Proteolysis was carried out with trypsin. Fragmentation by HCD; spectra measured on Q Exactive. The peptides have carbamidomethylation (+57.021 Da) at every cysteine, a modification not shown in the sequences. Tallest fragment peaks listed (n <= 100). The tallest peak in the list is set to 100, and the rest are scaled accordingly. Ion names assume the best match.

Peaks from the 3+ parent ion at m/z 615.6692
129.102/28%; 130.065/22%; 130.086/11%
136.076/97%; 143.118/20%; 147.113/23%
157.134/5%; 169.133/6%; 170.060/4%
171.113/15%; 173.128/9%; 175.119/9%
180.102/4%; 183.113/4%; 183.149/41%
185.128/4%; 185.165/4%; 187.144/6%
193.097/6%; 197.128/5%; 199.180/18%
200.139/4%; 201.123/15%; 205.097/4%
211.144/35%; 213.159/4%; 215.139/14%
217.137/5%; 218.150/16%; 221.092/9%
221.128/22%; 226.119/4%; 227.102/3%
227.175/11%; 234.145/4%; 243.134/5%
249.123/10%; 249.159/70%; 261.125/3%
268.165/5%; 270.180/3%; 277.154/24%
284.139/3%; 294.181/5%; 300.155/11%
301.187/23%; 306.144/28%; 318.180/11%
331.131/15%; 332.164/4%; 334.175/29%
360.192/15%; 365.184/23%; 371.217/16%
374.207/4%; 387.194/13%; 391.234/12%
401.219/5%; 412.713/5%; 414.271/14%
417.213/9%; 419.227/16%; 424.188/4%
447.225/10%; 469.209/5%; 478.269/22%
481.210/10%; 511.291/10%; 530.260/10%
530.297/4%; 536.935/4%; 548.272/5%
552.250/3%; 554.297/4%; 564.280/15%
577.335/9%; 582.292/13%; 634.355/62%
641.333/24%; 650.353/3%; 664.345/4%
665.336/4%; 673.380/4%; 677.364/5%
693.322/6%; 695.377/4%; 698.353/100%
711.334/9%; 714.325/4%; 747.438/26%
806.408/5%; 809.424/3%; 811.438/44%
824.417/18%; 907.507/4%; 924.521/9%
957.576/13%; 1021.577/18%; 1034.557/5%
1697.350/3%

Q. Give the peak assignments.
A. y1 (147.113), y2 (218.150), y3 (365.184), y4 (478.269), y5 (641.333), y6 (698.353), y7 (811.438), y8 (924.521), y9 (1021.577), y9++ (511.291), b2 (277.154), b5 (582.292), b6 (695.377), b7 (824.417), b9 (1034.557), y1-H2O (129.102), y1-NH3 (130.086), y2-H2O (200.139), y2-NH3 (201.123), y3-CH4SO (301.187), y4-CH4SO (414.271), y5-CH4SO (577.335), y6-CH4SO (634.355), y7-CH4SO (747.438), y9-CH4SO (957.576), b3-H2O (360.192), b5-H2O (564.280), b6-H2O (677.364), b7-H2O (806.408), a2 (249.159), a5 (554.297), GI-CO internal (143.118), GI internal (171.113), PL-CO internal (183.149), IT-CO internal (187.144), GY-CO internal (193.097), IT-H2O internal (197.128), LI-CO internal (199.180), FG internal (205.097), PL internal (211.144), IT internal (215.139), GY internal (221.092), TF-CO internal (221.128), EP internal (227.102), LI internal (227.175), IE internal (243.134), TF internal (249.123), LM(ox) internal (261.125), GIE internal (300.155), TFG internal (306.144), FGI internal (318.180), LM(ox)A internal (332.164), IGY internal (334.175), ITFG internal (419.227), YLM(ox) internal (424.188), FGIE internal (447.225), GYLM(ox) internal (481.210), imm. Y (136.076)

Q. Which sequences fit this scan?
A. YITFGIEPLIGYLM(ox)AK (0.99)

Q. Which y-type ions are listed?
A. y1, y2, y3, y4, y5, y6, y7, y8 and y9.